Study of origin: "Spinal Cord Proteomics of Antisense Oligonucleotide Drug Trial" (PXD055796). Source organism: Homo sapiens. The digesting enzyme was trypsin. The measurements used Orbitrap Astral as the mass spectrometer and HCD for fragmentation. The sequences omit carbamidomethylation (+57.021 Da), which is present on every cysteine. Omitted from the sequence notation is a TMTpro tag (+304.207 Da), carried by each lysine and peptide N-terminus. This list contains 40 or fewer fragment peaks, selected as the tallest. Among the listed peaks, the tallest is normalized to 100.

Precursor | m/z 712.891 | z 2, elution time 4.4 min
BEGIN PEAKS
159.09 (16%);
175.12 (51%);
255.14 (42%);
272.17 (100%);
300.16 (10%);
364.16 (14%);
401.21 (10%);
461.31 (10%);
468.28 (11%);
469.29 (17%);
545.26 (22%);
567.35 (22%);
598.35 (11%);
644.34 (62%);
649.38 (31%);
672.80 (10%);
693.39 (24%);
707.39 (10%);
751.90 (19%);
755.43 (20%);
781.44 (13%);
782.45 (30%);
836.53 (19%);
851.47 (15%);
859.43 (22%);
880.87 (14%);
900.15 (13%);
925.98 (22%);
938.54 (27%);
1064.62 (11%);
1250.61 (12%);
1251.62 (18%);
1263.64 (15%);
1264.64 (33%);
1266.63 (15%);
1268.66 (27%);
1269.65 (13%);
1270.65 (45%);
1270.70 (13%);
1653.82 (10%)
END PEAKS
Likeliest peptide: YVVDVGSEPR
Match confidence: 0.99
Modifications: only the fixed ones
Explained intensity: 37%
Cleavages seen: 7 of 9
Protein match: Methanethiol oxidase (SELENBP1, Q13228)
Position in protein: 105-114
Species: Homo sapiens
Cleavage: one end was not made by the enzyme
Peak assignments: y1 = 175.12; y2-NH3 = 255.14; y2 = 272.17; y3 = 401.21; b1 = 468.28; y5 = 545.26; b2 = 567.35; y6 = 644.34; b4 = 781.44